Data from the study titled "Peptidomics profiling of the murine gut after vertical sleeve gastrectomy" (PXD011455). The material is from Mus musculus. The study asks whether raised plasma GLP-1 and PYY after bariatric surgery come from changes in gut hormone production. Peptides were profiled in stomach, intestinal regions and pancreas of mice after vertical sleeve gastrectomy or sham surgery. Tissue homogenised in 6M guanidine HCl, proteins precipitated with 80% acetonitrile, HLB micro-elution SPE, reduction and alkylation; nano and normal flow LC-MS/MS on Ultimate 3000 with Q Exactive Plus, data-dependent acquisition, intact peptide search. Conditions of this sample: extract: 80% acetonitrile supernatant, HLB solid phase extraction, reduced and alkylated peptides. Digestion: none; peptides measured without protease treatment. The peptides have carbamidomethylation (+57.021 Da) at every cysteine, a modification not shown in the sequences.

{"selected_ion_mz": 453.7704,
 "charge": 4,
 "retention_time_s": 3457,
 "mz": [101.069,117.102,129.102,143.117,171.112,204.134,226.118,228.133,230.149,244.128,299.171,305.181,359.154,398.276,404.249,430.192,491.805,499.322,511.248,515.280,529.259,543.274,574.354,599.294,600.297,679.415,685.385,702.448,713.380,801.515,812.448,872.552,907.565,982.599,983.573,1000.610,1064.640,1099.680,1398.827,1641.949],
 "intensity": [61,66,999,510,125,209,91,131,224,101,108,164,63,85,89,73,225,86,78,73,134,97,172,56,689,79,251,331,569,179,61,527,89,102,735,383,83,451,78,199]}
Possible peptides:
1) GIDKDAIVQAVKGLVTKG 99%
PTMs: none
Chemical formula: C80H142N22O25
Monoisotopic mass: 1811.0516 Da
Mass error: +0.5 ppm
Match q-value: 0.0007
Protein match: Transketolase (Tkt, P40142)
Protein positions: 606-623
Taxon: Mus musculus
Precursor neutral mass: 1811.052 Da
Ion assignments: y2 = 204.134, y3 = 305.181, y4 = 404.249, y6 = 574.354, y7 = 702.448, y8 = 801.515, y9 = 872.552, y10 = 1000.610, y11 = 1099.680, y14 = 1398.827, y16 = 1641.949, b2 = 171.112, b5 = 529.259, b6 = 600.297, b7 = 713.380, b8 = 812.448, y5-H2O = 499.322, y10-H2O = 982.599, y10-H2O(2+) = 491.805, b5-H2O = 511.248, a2 = 143.117, a7 = 685.385, int. VQ = 228.133, int. TK = 230.149, int. DK = 244.128, int. VQA = 299.171, int. DKD = 359.154, int. VKGL = 398.276, int. DKDA = 430.192, Q immonium = 101.069